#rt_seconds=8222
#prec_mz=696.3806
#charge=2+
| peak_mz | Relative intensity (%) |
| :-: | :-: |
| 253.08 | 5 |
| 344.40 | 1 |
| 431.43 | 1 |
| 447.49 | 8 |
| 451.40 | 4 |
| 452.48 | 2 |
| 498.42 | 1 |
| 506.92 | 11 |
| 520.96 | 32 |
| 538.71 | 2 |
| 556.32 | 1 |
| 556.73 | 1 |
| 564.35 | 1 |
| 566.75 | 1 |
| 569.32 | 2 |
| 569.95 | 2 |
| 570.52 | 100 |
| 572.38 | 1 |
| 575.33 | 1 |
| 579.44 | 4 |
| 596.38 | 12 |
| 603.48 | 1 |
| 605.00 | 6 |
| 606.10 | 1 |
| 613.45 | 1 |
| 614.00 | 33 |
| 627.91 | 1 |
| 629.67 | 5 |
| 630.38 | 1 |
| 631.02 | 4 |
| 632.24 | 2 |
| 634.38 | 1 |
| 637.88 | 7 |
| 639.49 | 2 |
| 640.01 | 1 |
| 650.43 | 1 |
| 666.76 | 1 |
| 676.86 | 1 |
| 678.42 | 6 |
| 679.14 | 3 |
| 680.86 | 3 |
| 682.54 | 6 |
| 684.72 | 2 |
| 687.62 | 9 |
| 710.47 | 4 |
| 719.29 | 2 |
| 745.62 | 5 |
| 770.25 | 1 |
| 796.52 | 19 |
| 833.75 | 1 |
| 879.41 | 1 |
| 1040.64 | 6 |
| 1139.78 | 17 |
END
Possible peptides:
1. [TMTpro]-TYINPFVSF - 0.99
Monoisotopic mass: 1390.7457 Da | Precursor mass error: +0.6 ppm | Explained intensity: 22% | Backbone bonds with an ion: 4 of 8 | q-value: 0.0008 | Protein match: SEC24 homolog B, COPII coat complex component (Sec24b, Q80ZX0) | Location: 593-601 | Protein's organism: Mus musculus | Precursor neutral mass: 1390.747 Da | Order not shown by the fragments: T1-I3, P5-F6, S8-F9
Labelled peaks: 253.08 [y2]; 596.38 [y5]; 710.47 [y6]; 682.54 [b3]; 796.52 [b4]; 1040.64 [b6]; 1139.78 [b7]; 687.62 [precursor-18^2]

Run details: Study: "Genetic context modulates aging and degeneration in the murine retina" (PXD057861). The sample analysed here came from Mus musculus. Experimental condition: material: retina; mixed conditions: nine mouse strains at 4, 12 and 18 months, both sexes, plus pooled carrier channel. The proteins had been digested by trypsin. Acquisition: CID on Orbitrap Eclipse. Fragments were measured at unit resolution, so match them within 0.5 m/z.